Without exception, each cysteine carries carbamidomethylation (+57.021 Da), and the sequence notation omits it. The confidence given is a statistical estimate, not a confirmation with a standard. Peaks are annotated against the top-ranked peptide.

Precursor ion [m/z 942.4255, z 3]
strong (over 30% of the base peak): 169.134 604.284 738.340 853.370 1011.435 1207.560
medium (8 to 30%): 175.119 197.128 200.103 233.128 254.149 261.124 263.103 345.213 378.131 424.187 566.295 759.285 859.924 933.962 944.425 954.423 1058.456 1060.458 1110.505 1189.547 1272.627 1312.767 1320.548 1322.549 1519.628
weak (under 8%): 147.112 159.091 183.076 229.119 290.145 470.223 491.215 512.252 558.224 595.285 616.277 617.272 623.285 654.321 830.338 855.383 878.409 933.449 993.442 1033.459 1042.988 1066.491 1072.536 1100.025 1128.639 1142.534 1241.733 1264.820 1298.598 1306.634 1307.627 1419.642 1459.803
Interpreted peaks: y1 at 175.12, y2 at 290.15, y4 at 566.30, y6 at 738.34, y7 at 853.37, y8 at 954.42, y9 at 1011.44, y10 at 1110.51, y11 at 1207.56, y11 2+ at 604.28, y12 at 1306.63, b2 at 200.10, b5 at 623.29, b10 at 1142.53, b13 at 1519.63, y9-H2O at 993.44, y11-H2O at 1189.55, y11-H2O 2+ at 595.29, b2-NH3 at 183.08, int(VP-CO) at 169.13, int(VP) at 197.13, int(LD) at 229.12, int(PY-CO) at 233.13, int(PVG) at 254.15, int(PY) at 261.12, int(DF) at 263.10, int(DFD) at 378.13, int(PYY) at 424.19, int(PVGTN[+0.9840]) at 470.22, int(LDFD) at 491.22, y12 isotope at 1307.63
What it could be:
- AQPYYGYDALDFDVPVGTN[+0.9840]GDIYDR - 0.99
Mods: deamidation on N19 | Molecular formula: C128H177N29O44 | Error: +1.5 ppm | Intensity explained: 70% | Backbone bonds with an ion: 13 of 24 | Protein's organism: Bdellovibrio bacteriovorus | Measured neutral mass: 2824.255 Da

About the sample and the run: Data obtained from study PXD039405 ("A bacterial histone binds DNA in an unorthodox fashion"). The sample was digested using trypsin. For these spectra the fragmentation method was HCD.